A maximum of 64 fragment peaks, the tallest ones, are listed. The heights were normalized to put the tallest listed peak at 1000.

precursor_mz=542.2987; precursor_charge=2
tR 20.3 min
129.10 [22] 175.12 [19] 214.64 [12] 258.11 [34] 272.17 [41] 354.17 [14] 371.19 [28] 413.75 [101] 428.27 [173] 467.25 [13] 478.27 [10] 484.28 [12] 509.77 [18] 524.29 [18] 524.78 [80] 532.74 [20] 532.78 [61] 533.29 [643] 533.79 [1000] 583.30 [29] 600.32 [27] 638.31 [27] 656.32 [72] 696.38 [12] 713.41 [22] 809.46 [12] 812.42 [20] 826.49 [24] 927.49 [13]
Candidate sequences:
1. QELLGDRPR (prob. 0.99)
Mods: none
Molecular formula: C45H78N16O15
Precursor error: -0.4 ppm
Matched intensity: 91%
Bonds covered: 7 of 8
Neutral mass: 1082.583 Da
Peak annotations: y_1 at 175.12; b_2 at 258.11; y_2 at 272.17; b_3-17 at 354.17; b_3 at 371.19; y_7^2+ at 413.75; y_3 at 428.27; b_4-17 at 467.25; y_8^2+ at 478.27; b_4 at 484.28; precursor-18^2+ at 533.29; precursor-17^2+ at 533.79; y_5-17 at 583.30; y_5 at 600.32; b_6-18 at 638.31; b_6 at 656.32; y_6-17 at 696.38; y_6 at 713.41; y_7-17 at 809.46; b_7 at 812.42; y_7 at 826.49

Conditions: The sample: run type: standard. Precursors were fragmented using HCD. Sample: chemically synthesised peptides.